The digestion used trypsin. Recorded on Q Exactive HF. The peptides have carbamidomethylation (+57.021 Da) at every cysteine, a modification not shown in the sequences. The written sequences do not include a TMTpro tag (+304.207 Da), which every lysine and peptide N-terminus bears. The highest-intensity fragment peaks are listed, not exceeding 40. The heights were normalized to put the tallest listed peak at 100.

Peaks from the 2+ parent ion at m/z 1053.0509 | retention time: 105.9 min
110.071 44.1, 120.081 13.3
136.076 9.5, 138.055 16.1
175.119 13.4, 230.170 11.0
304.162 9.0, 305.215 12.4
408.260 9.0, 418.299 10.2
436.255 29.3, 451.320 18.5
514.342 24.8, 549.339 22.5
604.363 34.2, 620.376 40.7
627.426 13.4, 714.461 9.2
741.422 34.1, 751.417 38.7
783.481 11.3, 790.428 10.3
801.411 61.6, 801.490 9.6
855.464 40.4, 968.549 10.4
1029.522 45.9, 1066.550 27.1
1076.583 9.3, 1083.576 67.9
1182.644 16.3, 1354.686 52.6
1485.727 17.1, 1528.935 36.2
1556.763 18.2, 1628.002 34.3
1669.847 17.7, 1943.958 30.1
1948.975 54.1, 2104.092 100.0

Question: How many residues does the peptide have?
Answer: The peptide has 16 residues.

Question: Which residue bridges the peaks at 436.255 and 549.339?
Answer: They sit 113.084 apart, and that matches leucine or isoleucine (L/I) (residue mass 113.084).

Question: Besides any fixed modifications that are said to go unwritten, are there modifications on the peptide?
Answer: No, nothing to report.

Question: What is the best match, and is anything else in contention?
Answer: MLAMPLDLDALSPEER
ID confidence: 99%

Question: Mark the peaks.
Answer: 801.41: y7, 1354.69: y12, 1029.52: y9, 620.38: b3, 751.42: b4, 436.26: b1, 549.34: b2, 1556.76: y14, 1669.85: y15, 1485.73: y13, 175.12: y1, 305.22: whole tag, 1076.58: b7, 304.16: y2, 408.26: a1

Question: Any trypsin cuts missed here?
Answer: Missed sites: 0.

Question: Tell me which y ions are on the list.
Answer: y1, y2, y7, y9, y12, y13, y14 and y15.

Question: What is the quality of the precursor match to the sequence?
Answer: m/z (calc) = 1053.0507; error = +0.2 ppm.